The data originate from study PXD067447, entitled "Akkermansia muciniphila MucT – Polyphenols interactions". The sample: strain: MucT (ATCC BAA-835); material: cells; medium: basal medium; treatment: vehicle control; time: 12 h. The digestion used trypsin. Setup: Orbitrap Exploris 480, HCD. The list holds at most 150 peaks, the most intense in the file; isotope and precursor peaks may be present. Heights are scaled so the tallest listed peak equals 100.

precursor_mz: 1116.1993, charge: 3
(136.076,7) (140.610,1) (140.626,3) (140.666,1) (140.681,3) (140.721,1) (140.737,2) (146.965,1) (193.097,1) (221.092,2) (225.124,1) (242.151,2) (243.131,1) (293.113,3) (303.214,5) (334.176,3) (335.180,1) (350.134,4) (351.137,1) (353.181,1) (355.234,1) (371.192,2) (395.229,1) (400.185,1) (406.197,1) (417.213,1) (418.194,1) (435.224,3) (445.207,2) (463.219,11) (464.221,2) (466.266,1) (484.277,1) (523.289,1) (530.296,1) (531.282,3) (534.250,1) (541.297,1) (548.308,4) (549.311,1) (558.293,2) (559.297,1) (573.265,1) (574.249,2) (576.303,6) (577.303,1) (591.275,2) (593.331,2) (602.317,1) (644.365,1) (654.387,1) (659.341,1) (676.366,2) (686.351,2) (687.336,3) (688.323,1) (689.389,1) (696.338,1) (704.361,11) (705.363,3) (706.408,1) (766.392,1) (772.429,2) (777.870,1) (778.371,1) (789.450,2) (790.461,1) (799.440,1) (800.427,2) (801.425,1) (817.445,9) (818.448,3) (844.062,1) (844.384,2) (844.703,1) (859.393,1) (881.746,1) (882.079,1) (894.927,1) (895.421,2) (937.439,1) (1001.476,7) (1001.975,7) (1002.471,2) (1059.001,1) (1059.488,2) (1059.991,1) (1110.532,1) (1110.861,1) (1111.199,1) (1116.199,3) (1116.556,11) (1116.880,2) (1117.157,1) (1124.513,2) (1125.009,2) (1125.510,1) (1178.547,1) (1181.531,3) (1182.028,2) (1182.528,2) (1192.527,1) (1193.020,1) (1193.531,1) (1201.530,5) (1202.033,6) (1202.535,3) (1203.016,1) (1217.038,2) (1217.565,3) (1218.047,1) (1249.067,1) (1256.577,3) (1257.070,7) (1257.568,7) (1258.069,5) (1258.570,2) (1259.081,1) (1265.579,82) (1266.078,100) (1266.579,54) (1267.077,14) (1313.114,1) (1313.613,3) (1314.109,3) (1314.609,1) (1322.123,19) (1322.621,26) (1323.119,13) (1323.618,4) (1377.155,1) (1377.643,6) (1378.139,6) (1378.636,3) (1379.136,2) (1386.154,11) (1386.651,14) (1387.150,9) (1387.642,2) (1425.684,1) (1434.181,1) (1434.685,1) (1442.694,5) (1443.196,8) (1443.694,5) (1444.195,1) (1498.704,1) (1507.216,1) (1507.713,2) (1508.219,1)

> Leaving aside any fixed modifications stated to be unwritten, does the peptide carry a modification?
No, there is none to report.

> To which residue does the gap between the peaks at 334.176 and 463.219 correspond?
They sit 129.043 apart, and that matches glutamate (E) (residue mass 129.043).

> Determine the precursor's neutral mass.
M = (m/z − 1.00728) × 3 = 3345.576 Da.

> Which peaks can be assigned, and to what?
303.214 = y2; 766.392 = y6; 895.421 = y7; 1178.547 = y10; 696.338 = y12^2; 777.870 = y13^2; 859.393 = y14^2; 894.927 = y15^2; 1001.476 = y17^2; 1059.001 = y18^2; 1124.513 = y19^2; 1181.531 = y20^2; 1217.038 = y21^2; 1265.579 = y22^2; 1322.123 = y23^2; 1386.154 = y24^2; 1442.694 = y25^2; 1507.216 = y26^2; 334.176 = b3; 463.219 = b4; 576.303 = b5; 704.361 = b6; 817.445 = b7; 1256.577 = y22-H2O^2; 1257.070 = y22-NH3^2; 1313.114 = y23-H2O^2; 1313.613 = y23-NH3^2; 1377.155 = y24-H2O^2; 1377.643 = y24-NH3^2; 1434.181 = y25-NH3^2; 1498.704 = y26-NH3^2; 445.207 = b4-H2O; 558.293 = b5-H2O; 686.351 = b6-H2O; 687.336 = b6-NH3; 799.440 = b7-H2O; 800.427 = b7-NH3; 1217.565 = b22-H2O^2; 435.224 = a4; 548.308 = a5; 676.366 = a6; 789.450 = a7; 1110.532 = precursor-NH3^3; 1116.199 = precursor^3; 193.097 = int GY-CO; 221.092 = int GY; 242.151 = int LQ; 293.113 = int YE; 350.134 = int GYE; 353.181 = int ELQ-H2O; 355.234 = int LQL; 371.192 = int ELQ; 400.185 = int DNVA; 406.197 = int YEL; 484.277 = int ELQL; 136.076 = immonium Y; 335.180 = b3+i; 351.137 = int GYE+i; 464.221 = b4+i; 549.311 = a5+i; 559.297 = b5-H2O+i; 577.303 = b5+i; 705.363 = b6+i; 778.371 = y13^2+i; 801.425 = b7-NH3+i; 818.448 = b7+i; 1001.975 = y17^2+i; 1002.471 = y17^2+2i; 1110.861 = precursor-NH3^3+i; 1111.199 = precursor-NH3^3+2i; 1125.009 = y19^2+i; 1125.510 = y19^2+2i; 1182.028 = y20^2+i; 1182.528 = y20^2+2i; 1257.568 = y22-NH3^2+i; 1258.069 = y22-NH3^2+2i; 1258.570 = y22-NH3^2+3i; 1266.078 = y22^2+i; 1266.579 = y22^2+2i; 1267.077 = y22^2+3i; 1314.109 = y23-NH3^2+i; 1314.609 = y23-NH3^2+2i; 1322.621 = y23^2+i; 1323.119 = y23^2+2i; 1323.618 = y23^2+3i; 1378.139 = y24-NH3^2+i; 1378.636 = y24-NH3^2+2i; 1379.136 = y24-NH3^2+3i; 1386.651 = y24^2+i; 1387.150 = y24^2+2i; 1387.642 = y24^2+3i; 1434.685 = y25-NH3^2+i; 1443.196 = y25^2+i; 1443.694 = y25^2+2i; 1444.195 = y25^2+3i; 1507.713 = y26^2+i; 1508.219 = y26^2+2i

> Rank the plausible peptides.
  LGYELQLPANMDNVAYYGRGPEENYADRK: 99%

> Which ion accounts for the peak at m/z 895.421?
The ion y7 gives the peak at m/z 895.421; it corresponds to the last 7 residues (ENYADRK), charge 1+.